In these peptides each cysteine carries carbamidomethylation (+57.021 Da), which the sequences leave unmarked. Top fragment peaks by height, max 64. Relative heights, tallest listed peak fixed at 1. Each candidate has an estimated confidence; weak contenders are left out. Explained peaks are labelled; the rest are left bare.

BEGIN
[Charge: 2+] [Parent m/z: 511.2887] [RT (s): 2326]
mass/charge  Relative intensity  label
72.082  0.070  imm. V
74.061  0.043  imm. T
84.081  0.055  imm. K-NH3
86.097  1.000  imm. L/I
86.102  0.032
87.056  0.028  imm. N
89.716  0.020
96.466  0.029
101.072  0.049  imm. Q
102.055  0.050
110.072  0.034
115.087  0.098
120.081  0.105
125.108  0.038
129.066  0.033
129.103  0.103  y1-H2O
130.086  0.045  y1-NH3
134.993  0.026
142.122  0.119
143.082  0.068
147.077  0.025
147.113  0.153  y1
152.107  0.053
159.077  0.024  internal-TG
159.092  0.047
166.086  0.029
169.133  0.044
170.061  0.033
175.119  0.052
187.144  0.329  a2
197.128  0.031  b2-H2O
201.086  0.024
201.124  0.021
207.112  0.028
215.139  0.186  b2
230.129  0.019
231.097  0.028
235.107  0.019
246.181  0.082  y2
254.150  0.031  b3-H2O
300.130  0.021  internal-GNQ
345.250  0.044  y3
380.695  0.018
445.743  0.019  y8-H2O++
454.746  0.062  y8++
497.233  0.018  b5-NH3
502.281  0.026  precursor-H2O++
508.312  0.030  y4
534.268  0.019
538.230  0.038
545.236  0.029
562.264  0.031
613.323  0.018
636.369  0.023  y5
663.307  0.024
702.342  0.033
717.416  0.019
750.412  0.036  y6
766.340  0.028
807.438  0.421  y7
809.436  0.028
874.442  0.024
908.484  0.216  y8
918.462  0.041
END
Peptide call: LTGNQYVVK
Conf.: high
Mods: none | Elemental formula: C46H76N12O14 | Error: +2.4 ppm | Intensity explained: 69% | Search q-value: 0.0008 | From protein: Complex I-MWFE (WBGene00097623, A0A2A6CGM3) | Position in protein: 98-106 | Residues the ladder does not order: none

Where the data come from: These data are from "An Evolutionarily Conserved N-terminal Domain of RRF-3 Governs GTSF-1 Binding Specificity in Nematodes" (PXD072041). The study's record names Caenorhabditis briggsae and Pristionchus pacificus. Sample details: material: whole animals (gravid adults); genotype: wild type; treatment: IgG control (rabbit IgG); time: adult; extract: immunoprecipitation. Cleaved with trypsin. Acquisition details: instrument Q Exactive Plus, fragmentation HCD.